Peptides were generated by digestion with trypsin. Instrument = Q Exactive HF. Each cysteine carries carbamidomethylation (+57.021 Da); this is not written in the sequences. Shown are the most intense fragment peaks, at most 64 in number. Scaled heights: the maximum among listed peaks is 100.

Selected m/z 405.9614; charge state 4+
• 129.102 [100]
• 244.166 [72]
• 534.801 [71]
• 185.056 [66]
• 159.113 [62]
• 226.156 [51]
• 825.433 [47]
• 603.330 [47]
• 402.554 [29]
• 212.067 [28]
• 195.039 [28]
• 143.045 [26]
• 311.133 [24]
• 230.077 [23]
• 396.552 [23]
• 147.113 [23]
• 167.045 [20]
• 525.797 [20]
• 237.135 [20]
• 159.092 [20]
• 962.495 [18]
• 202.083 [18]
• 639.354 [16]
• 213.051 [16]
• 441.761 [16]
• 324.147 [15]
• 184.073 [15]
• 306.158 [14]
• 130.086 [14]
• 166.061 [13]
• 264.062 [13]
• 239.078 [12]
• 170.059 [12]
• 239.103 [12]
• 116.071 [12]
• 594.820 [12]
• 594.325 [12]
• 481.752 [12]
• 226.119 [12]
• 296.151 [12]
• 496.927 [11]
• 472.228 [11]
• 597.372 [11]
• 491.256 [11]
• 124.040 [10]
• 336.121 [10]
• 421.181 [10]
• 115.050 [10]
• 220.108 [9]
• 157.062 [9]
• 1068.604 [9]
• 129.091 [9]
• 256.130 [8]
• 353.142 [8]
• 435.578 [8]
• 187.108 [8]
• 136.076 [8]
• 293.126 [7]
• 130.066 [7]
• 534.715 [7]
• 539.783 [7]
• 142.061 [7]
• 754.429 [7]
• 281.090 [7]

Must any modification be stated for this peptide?
No, there is none to report.

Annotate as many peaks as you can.
- y1 +K, 147.11
- y2 +P, 244.17
- y5 +PQK, 597.37
- y7^2+ +ER, 441.76
- y8 +W, 1068.60
- y8^2+, 534.80
- y9^2+ +H, 603.33
- y9^3+, 402.55
- y10^3+ +V, 435.58
- b2 +DN, 230.08
- y1-H2O, 129.10
- y1-NH3, 130.09
- y2-H2O, 226.16
- y8-H2O^2+, 525.80
- y9-H2O^2+, 594.33
- y9-NH3^2+, 594.82
- b2-H2O, 212.07
- b2-NH3, 213.05
- a2, 202.08
- int WER, 472.23
- immonium W, 159.09

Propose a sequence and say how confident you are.
- DNSVHWERPQKPK: 0.99

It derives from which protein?
Alpha-2-macroglobulin (A2M, P01023), residues 1178 to 1190.

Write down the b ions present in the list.
b2.

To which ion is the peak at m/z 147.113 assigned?
Assignment for m/z 147.113: y1, i.e. the last residue (K), charge 1+.

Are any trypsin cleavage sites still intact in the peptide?
It has none.